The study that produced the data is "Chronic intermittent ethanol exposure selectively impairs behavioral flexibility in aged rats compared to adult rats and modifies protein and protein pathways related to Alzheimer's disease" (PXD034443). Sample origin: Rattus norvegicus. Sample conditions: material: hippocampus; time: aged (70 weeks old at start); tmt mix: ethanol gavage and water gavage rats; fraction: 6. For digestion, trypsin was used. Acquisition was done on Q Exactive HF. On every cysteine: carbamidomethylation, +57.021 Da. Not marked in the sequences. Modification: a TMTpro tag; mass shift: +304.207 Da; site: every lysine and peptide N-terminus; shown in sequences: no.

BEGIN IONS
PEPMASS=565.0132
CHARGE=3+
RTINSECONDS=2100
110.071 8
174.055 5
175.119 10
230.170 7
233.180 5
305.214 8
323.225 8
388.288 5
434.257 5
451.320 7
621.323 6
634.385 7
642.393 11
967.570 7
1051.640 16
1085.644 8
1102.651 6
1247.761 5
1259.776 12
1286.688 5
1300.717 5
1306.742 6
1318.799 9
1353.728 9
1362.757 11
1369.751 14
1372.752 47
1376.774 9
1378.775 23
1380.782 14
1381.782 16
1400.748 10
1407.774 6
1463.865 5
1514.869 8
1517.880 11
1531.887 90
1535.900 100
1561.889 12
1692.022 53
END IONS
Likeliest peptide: EGAGKPVAISR
Conf.: 0.90
PTMs: only the fixed ones; Theoretical neutral mass: 1692.0179 Da; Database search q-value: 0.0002
What each peak is: 175.119: y1, 305.214: whole tag, 434.257: b1, 642.393: y6, 1051.640: b5, 1247.761: b7, 1259.776: y10, 1318.799: b8